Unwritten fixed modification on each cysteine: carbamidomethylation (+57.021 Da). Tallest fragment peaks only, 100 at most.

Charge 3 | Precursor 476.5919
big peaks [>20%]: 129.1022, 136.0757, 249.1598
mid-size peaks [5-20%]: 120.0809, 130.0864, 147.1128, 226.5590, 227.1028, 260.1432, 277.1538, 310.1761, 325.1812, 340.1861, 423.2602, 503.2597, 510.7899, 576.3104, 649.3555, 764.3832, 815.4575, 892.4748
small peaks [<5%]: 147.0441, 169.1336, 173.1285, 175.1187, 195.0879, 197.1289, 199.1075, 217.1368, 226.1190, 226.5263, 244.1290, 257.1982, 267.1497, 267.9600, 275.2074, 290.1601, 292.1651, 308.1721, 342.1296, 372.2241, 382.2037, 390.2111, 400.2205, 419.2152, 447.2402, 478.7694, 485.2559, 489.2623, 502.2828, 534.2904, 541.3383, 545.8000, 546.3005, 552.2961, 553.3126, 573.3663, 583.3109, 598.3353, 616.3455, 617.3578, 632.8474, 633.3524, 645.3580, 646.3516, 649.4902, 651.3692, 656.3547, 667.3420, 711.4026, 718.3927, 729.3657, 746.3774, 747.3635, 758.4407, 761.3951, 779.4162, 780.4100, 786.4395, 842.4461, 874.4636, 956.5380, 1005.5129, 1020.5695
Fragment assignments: y1 at 147.1128, y2 at 310.1761, y3 at 423.2602, y4 at 552.2961, y5 at 649.3555, y5 2+ at 325.1812, y6 at 764.3832, y7 at 892.4748, y8 at 1020.5695, y8 2+ at 510.7899, y9 2+ at 576.3104, y10 2+ at 632.8474, b2 at 277.1538, b6 at 779.4162, b6 2+ at 390.2111, b8 at 1005.5129, b8 2+ at 503.2597, y1-H2O at 129.1022, y1-NH3 at 130.0864, y2-H2O at 292.1651, y4-H2O at 534.2904, y6-H2O at 746.3774, y6-NH3 at 747.3635, y7-H2O at 874.4636, y8-NH3 2+ at 502.2828, b6-H2O at 761.3951, a2 at 249.1598, PE-CO internal at 199.1075, PE internal at 227.1028, KD internal at 244.1290, KK internal at 257.1982, MK internal at 260.1432, PEL internal at 340.1861, DPE internal at 342.1296, KKD internal at 372.2241, imm(Y) at 136.0757, y10 2+ 13C at 633.3524
Top hit: YLMKKDPELYK [99%]
PTMs: none | Theoretical neutral mass: 1426.7530 Da | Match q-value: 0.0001 | Organism: Fervidobacterium pennivorans | Precursor neutral mass: 1426.754 Da
Likely interfering peptide: HGIVELER (2+, m/z 476.76): y1 at 175.1187, b2 at 195.0879, b3 at 308.1721, y5 at 645.3580, y6 at 758.4407, y7 at 815.4575

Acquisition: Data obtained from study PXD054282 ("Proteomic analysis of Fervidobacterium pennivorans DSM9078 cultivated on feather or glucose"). Sample species: Fervidobacterium pennivorans DSM 9078. Recorded for this sample: strain: DSM 9078; genome: CP003260. Proteins were digested with trypsin. MS/MS acquired on Orbitrap Exploris 480.